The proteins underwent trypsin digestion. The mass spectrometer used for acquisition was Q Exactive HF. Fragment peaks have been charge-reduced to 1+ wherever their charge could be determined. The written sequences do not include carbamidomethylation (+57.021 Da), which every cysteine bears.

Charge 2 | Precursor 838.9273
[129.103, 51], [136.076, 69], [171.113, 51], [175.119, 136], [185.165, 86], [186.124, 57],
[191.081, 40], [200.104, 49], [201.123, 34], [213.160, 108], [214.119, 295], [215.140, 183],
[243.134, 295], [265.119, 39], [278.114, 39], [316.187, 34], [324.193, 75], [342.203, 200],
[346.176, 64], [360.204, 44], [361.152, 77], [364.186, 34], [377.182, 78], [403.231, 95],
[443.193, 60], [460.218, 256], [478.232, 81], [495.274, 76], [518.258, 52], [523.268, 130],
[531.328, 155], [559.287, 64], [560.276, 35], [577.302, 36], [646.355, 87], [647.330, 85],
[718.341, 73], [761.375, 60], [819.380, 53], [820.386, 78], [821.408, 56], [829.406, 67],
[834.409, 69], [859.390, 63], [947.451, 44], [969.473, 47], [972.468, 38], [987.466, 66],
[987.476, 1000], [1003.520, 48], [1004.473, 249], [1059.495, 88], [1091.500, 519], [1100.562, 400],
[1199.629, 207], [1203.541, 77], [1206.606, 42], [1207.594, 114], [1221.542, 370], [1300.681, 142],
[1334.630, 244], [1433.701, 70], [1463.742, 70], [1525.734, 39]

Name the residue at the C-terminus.
Lysine (K).

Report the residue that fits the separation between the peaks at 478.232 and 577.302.
The step is 99.070; valine (V) has residue mass 99.068 and matches it.

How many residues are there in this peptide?
Its length is 14 residues.

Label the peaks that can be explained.
531.33 -> y4+, 646.36 -> y5+, 761.38 -> y6+, 987.48 -> y8+, 1100.56 -> y9+, 1199.63 -> y10+, 1300.68 -> y11+, 1463.74 -> y12+, 214.12 -> b2+, 377.18 -> b3+, 478.23 -> b4+, 577.30 -> b5+, 129.10 -> y1-H2O+, 969.47 -> y8-H2O+, 460.22 -> b4-H2O+, 559.29 -> b5-H2O+, 560.28 -> b5-NH3+, 186.12 -> a2+, 185.17 -> internal-VL-CO, 201.12 -> internal-TV, 213.16 -> internal-VL, 265.12 -> internal-YT, 278.11 -> internal-NY, 346.18 -> internal-YTV-H2O, 364.19 -> internal-YTV, 136.08 -> immonium Y

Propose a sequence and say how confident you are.
VNYTVLPEDDLRDK [high]

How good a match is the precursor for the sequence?
A theoretical m/z of 838.9281 puts the error at -1.0 ppm.

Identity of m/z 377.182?
m/z 377.182 is labelled b3+, which refers to the first 3 residues (VNY), charge 1+.

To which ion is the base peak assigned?
m/z 987.476 is labelled y8+, which refers to the last 8 residues (PEDDLRDK), charge 1+.

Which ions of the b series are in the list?
b2, b3, b4 and b5.